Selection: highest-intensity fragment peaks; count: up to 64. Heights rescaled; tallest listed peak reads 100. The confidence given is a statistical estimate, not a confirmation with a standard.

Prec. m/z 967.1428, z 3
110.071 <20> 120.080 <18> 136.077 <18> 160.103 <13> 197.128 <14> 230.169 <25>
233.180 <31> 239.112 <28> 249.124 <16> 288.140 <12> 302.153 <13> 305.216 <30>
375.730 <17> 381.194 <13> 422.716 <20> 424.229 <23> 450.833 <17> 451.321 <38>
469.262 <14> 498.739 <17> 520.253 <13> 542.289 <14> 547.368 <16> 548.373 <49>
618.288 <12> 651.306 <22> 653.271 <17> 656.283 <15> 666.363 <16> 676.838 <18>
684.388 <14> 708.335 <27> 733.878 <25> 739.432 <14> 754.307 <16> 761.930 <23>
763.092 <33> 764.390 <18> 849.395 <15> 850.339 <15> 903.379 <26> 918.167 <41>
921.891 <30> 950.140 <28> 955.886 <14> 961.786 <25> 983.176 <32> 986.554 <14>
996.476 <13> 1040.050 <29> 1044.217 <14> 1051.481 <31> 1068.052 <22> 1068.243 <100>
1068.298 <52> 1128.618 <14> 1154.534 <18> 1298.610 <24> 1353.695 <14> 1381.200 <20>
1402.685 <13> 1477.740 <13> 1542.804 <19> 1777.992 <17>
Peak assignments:
m/z 451.321: y1 +K[+304.2071]
m/z 548.373: y2 +P
m/z 676.838: y9²⁺
m/z 651.306: b3 +[+304.2071]-GEC[+57.0215]
m/z 764.390: b4 +L
m/z 110.071: imm. H
m/z 120.080: imm. F
m/z 136.077: imm. Y
m/z 305.216: whole tag
Possible sequences: {"[+304.2071]-GEC[+57.0215]LYC[+57.0215]FVTLC[+57.0215]DGHTFSPK[+304.2071]": "strong"}
Mods: a TMTpro tag on the N-terminus, carbamidomethylation on C3, carbamidomethylation on C6, carbamidomethylation on C11 and a TMTpro tag on K19
Share of listed intensity explained: 16%
Backbone bonds with an ion: 5 of 18
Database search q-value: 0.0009
From protein: Acetyl-coenzyme A synthetase, cytoplasmic (ACSS2, Q9NR19)
Position in protein: 608-626
Organism: Homo sapiens
Neutral mass: 2898.407 Da
Order not shown by the fragments: G1-C3, Y5-L10, C11-S17

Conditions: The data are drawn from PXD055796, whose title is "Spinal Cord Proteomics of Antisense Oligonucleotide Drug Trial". Sampled organism(s): Homo sapiens. Enzymatic digestion was performed using trypsin. Instrument: Orbitrap Astral (fragmentation by HCD).